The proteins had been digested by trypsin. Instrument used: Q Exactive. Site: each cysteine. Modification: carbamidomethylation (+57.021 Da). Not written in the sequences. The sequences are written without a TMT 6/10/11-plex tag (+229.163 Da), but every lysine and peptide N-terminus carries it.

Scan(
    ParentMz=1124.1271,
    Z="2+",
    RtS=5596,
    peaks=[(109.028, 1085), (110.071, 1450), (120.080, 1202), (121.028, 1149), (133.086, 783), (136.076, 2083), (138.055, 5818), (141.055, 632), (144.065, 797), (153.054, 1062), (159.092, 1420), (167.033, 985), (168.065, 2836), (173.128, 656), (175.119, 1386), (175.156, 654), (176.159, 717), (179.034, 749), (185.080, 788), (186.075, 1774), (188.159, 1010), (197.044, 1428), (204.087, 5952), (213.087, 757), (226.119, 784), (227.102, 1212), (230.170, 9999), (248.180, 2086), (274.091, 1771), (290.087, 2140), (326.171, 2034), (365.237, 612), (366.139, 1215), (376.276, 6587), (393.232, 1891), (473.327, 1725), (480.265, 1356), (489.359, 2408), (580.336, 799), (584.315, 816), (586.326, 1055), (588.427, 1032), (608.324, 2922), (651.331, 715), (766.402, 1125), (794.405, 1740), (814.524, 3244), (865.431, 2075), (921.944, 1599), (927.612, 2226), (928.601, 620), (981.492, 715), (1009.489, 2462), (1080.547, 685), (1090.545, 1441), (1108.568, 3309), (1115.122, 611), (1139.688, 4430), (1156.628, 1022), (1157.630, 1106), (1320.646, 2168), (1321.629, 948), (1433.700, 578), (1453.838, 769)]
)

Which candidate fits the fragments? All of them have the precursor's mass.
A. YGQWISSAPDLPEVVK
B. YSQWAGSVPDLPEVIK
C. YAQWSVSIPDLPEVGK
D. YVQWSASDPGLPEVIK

The answer is B, YSQWAGSVPDLPEVIK. Matched b and y fragment ions: 2 for A, 15 for B, 3 for C and 8 for D.

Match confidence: very strong
Fragment ions: {"imm. Y": 136.076, "imm. W": 159.092, "PD internal": 213.087, "PE internal": 227.102, "cleaved tag": 230.170, "PDL internal": 326.171, "a1": 365.237, "y1": 376.276, "b1": 393.232, "b2": 480.265, "y2": 489.359, "a3": 580.336, "y3": 588.427, "b3": 608.324, "PDLPEV internal": 651.331, "b4": 794.405, "y5": 814.524, "b5": 865.431, "y6": 927.612, "a7": 981.492, "b7": 1009.489, "b8-H2O": 1090.545, "b8": 1108.568, "precursor-H2O++": 1115.122, "y8": 1139.688, "b10": 1320.646, "y12": 1453.838}